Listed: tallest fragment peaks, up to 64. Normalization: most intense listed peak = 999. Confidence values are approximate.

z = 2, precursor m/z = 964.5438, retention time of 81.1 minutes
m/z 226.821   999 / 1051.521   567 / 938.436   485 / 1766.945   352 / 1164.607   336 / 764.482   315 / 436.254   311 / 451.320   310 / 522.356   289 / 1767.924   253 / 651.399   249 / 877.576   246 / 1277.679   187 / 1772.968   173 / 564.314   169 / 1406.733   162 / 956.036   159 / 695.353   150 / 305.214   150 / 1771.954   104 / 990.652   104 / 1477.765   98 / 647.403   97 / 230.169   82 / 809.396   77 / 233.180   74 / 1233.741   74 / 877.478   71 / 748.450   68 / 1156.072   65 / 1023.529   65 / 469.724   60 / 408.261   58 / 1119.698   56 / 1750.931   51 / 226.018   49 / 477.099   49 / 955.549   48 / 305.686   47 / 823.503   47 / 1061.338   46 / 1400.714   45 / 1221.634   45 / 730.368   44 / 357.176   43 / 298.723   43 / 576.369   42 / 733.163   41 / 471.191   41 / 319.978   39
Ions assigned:
m/z 451.320: y1
m/z 522.356: y2
m/z 651.399: y3
m/z 764.482: y4
m/z 990.652: y6
m/z 1119.698: y7
m/z 1233.741: y8
m/z 436.254: b1
m/z 564.314: b2
m/z 695.353: b3
m/z 809.396: b4
m/z 938.436: b5
m/z 1051.521: b6
m/z 1164.607: b7
m/z 1406.733: b9
m/z 1477.765: b10
m/z 408.261: a1
m/z 1023.529: a6
m/z 956.036: precursor-17^2
m/z 357.176: int(NEI)
m/z 305.214: whole tag
Proposed peptide: (+304.21)-MQMNEIILEAK(+304.21) (0.99)
Mods: a TMTpro tag on the N-terminus and a TMTpro tag on K11
Calculated mass: 1927.0768 Da
Mass error: -1.9 ppm
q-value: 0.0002
From protein: Oligopeptide ABC transporter, ATP-binding protein (appF, Q6ML32)
Observed mass: 1927.073 Da
Residues the ladder does not order: none

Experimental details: This sample is of Bdellovibrio bacteriovorus HD100 origin. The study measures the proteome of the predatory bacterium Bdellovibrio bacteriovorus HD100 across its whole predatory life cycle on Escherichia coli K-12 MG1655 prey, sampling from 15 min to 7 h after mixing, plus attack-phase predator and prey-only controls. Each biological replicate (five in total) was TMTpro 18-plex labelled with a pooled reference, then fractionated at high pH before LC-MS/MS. Sample details: strain: HD100 and K-12 MG1655; material: cell pellet; genotype: wild type; medium: Ca/HEPES buffer. Enzyme used for proteolysis: trypsin. The instrument was Orbitrap Fusion Lumos.